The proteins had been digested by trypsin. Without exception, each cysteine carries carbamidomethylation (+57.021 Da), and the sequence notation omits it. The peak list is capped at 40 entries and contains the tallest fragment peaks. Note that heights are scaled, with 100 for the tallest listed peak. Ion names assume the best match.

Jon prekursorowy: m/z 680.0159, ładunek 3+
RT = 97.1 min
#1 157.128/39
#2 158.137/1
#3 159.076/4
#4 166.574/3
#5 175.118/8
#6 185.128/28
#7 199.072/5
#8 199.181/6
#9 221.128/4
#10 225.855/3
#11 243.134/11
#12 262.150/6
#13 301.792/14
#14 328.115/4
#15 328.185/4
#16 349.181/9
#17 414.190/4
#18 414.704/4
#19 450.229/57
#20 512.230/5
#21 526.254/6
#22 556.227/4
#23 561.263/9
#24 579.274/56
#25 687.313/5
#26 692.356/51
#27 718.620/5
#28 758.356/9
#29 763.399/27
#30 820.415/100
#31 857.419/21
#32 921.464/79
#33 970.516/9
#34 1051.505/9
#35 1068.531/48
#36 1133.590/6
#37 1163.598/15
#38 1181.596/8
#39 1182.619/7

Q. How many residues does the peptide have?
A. A total of 19 residues.

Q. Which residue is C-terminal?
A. Residue: arginine (R).

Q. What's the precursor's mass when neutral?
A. The m/z less the proton mass (1.00728), all multiplied by 3, is 2037.026 Da.

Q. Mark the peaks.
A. 175.118 -> y1 +R, 262.150 -> y2 +S, 349.181 -> y3 +S, 450.229 -> y4 +T, 579.274 -> y5 +E, 692.356 -> y6 +L, 763.399 -> y7 +A, 820.415 -> y8 +G, 921.464 -> y9 +T, 1068.531 -> y10 +F, 185.128 -> b2 +AL, 758.356 -> b7, 857.419 -> b8 +V, 970.516 -> b9 +L, 561.263 -> y5-H2O, 1051.505 -> y10-NH3, 526.254 -> y10-NH3^2, 1163.598 -> y11-H2O, 512.230 -> b5-H2O, 159.076 -> internal-TG, 243.134 -> internal-LE, 328.185 -> internal-LDV

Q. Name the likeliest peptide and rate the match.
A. ALESELDVLFTGALETSSR (prob. 0.99)